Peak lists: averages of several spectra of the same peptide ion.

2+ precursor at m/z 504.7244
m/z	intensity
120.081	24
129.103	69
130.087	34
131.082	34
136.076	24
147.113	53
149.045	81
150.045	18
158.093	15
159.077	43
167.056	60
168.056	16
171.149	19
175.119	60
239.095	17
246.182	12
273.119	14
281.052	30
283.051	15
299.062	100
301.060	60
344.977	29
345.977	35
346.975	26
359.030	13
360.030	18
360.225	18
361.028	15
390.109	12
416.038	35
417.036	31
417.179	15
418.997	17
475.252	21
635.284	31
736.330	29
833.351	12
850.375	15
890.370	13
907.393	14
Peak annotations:
y1+ +K	147.11
y2+ +V	246.18
y3+ +N	360.23
y4+ +D	475.25
y5+ +C(cam)	635.28
y6+ +T	736.33
y7+ +N	850.38
y8+ +G	907.39
b2+ +TG	159.08
b3+ +N	273.12
y1-H2O+	129.10
y1-NH3+	130.09
y7-NH3+	833.35
y7-NH3++	417.18
y8-NH3+	890.37
a2+	131.08
int. C(cam)DN	390.11
Top hit: TGNTC(cam)DNVK - very high
PTMs: carbamidomethylation on C5
Elemental formula: C38H65N13O17S
Cleavages seen: 8 of 8
Protein: Outer membrane protein A (ompA, P0A910)
Protein's organism: Escherichia coli

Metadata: Sample: Escherichia coli. Fragmentation | HCD.